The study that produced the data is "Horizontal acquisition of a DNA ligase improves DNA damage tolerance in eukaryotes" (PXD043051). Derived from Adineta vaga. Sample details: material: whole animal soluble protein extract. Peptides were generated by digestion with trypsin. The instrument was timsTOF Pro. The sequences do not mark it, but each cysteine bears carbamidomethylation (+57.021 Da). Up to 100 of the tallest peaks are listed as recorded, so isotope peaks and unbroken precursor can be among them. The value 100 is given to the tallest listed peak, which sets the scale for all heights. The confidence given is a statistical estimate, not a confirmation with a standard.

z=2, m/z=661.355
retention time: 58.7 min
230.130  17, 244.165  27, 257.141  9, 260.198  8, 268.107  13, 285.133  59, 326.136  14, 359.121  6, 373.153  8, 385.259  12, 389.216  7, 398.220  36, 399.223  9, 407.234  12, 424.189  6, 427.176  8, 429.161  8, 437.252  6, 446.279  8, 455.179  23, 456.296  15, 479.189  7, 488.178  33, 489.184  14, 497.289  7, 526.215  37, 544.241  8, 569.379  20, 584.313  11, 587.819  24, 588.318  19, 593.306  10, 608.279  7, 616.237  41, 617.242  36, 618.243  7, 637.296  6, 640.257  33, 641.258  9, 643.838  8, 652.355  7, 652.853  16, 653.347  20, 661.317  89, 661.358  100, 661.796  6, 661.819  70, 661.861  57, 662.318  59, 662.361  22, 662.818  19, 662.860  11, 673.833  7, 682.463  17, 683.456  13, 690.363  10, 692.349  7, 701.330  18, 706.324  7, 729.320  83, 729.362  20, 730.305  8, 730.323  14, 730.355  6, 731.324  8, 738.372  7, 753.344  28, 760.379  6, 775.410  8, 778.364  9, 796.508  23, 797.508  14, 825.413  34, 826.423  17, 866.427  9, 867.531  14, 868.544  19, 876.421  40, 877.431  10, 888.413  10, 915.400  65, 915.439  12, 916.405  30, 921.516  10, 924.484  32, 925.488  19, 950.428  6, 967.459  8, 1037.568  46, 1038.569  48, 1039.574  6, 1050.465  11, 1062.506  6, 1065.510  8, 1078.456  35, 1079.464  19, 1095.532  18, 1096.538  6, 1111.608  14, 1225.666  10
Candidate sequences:
- FHLVSYEWIK	high
Molecular formula: C66H92N14O15; Bond coverage: 7 of 9; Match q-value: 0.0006; Observed mass: 1320.695 Da
Fragment matches: a2 at 257.141, y2 at 260.198, b2 at 285.133, b3 at 398.220, b3 13C at 399.223, internal-HLVS at 437.252, y3 at 446.279, b4 at 497.289, b5 at 584.313, y9^2 at 587.819, y9^2 13C at 588.318, p-18^2 at 652.355, b6-18 at 729.362, y5 at 738.372, y6 at 825.413, y6 13C at 826.423, b7 at 876.421, b7 13C at 877.431, y7 at 924.484, y7 13C at 925.488, y8 at 1037.568, y8 13C at 1038.569, y8 13C2 at 1039.574, b8 at 1062.506